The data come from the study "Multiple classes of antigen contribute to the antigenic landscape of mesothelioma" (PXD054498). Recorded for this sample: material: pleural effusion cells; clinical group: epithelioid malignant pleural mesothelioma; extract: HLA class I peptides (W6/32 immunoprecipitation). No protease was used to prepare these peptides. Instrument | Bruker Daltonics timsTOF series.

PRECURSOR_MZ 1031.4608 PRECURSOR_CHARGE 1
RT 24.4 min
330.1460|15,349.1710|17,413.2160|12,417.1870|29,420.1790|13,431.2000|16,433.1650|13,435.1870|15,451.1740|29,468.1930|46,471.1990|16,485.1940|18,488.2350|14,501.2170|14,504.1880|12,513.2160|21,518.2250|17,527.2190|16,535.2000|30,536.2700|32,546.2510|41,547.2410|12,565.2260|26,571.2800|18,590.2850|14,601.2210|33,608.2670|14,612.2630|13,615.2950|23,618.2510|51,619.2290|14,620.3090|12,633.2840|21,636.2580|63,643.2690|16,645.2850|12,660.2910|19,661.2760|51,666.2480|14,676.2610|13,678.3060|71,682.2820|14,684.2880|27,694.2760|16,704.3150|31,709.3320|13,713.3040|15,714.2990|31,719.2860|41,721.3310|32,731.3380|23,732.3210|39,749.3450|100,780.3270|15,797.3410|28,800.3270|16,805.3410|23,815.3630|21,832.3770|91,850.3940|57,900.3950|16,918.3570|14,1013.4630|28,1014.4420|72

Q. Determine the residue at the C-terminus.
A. Tyrosine (Y)

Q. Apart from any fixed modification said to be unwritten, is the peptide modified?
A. No, none.

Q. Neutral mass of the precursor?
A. The neutral mass is 1030.454 Da, from (m/z − 1.00728) × 1.

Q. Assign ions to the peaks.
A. 468.1930 (y(4)); 615.2950 (y(5)); 918.3570 (y(8)); 417.1870 (b(4)); 678.3060 (b(6)); 749.3450 (b(7)); 850.3940 (b(8)); 451.1740 (y(4)-17); 684.2880 (y(6)-18); 800.3270 (y(7)-17); 900.3950 (y(8)-18); 546.2510 (b(5)-18); 660.2910 (b(6)-18); 661.2760 (b(6)-17); 731.3380 (b(7)-18); 732.3210 (b(7)-17); 832.3770 (b(8)-18); 1013.4630 (precursor-18); 1014.4420 (precursor-17); 420.1790 (internal SFNA)

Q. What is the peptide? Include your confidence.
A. ITDSFNATY (prob. 0.99)

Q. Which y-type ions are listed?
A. y4, y5 and y8.

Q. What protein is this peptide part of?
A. Cleavage and polyadenylation specificity factor subunit 2 (CPSF2, Q9P2I0), residues 199 to 207.